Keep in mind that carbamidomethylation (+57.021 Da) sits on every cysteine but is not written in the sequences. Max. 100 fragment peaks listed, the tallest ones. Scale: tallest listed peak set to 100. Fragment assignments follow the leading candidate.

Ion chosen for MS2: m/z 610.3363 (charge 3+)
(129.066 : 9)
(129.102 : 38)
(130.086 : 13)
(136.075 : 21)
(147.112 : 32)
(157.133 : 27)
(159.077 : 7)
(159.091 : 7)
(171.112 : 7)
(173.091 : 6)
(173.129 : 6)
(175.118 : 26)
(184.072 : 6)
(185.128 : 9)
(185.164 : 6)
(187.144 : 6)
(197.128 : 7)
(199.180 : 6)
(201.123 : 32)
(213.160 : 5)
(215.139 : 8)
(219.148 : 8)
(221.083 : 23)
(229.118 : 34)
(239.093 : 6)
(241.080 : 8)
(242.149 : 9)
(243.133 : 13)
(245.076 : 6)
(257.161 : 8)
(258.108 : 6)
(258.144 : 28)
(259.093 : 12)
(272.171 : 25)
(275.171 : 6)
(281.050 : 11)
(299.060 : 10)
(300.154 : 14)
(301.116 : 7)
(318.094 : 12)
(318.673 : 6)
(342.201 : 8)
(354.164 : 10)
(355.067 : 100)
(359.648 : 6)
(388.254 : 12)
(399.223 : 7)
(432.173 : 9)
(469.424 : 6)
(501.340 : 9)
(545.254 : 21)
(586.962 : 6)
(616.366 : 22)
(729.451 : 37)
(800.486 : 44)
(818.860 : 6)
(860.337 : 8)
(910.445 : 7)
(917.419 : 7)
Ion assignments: 800.486 = y(7), 129.102 = y(1)-18, 729.451 = y(6), 147.112 = y(1), 258.144 = y(2)-17, 616.366 = y(5), 545.254 = b(5), 300.154 = internal-ALD, 130.086 = y(1)-17, 388.254 = y(3), 432.173 = b(4), 501.340 = y(4), 342.201 = internal-LDI, 257.161 = y(2)-18, 275.171 = y(2)
Sequence: SSQELIEELALDILQK
ID confidence: high
Intensity explained: 35% | Cleavages seen: 9 of 15 | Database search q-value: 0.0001 | Source protein: AAA+ ATPase domain-containing protein (TRIADDRAFT_52992, B3RN07)

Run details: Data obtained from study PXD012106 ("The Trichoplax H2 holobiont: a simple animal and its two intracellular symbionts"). Source species: Trichoplax sp. H2. Sample conditions: material: whole animals. Protein cleavage by trypsin. Precursors were fragmented using HCD; instrument: Q Exactive.